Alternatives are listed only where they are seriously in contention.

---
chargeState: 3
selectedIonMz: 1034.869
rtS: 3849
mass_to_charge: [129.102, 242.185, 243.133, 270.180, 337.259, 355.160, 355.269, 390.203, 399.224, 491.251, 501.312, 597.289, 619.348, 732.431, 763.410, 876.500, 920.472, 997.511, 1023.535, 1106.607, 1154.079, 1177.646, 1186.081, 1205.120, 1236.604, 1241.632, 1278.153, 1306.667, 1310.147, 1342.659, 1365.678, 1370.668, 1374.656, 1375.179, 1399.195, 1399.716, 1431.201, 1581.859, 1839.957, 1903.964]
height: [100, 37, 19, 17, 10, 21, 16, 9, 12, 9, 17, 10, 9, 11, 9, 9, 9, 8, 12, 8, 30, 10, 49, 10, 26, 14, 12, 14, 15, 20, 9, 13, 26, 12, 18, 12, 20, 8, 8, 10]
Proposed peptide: IKIEFTPEQIEEFKEAFM[Oxidation]LFDRTPK (confidence 99%)
PTMs: oxidation on M18
Formula: C144H220N32O42S
Theoretical neutral mass: 3101.5784 Da
Matched intensity: 79%
Order taken from the database: I1-K2, P7-K14, A16-F17, F20-D21, R22-K25
Ions assigned:
129.102	y1-H2O
1186.081	y19²⁺
242.185	b2
1154.079	y19-CH4SO²⁺
1236.604	y20²⁺
1374.656	y22²⁺
355.160	internal PEQ
1342.659	y22-CH4SO²⁺
1431.201	y23²⁺
243.133	internal IE
1399.195	y23-CH4SO²⁺
501.312	y4
355.269	b3
1310.147	y21²⁺
1241.632	y10
1306.667	y11-CH4SO
1370.668	y11
1023.535	y8
732.431	b6
337.259	b3-H2O
597.289	internal PEQIE
876.500	y7
763.410	y6
1365.678	y22-H2O²⁺
390.203	internal IEF
491.251	internal IEFT

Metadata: Species sampled: Homo sapiens. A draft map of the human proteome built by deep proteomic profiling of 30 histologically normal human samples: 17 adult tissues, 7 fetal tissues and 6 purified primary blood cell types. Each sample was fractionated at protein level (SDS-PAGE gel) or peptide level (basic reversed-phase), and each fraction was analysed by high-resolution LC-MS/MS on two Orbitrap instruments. Conditions of this sample: clinical group: histologically normal; time: fetal; material: heart; extract: basic reversed-phase peptide fractionation; method: basic reversed-phase fractionation, LTQ Orbitrap Elite; fraction: 16. The digest was prepared with trypsin. Peptide fragmentation: HCD.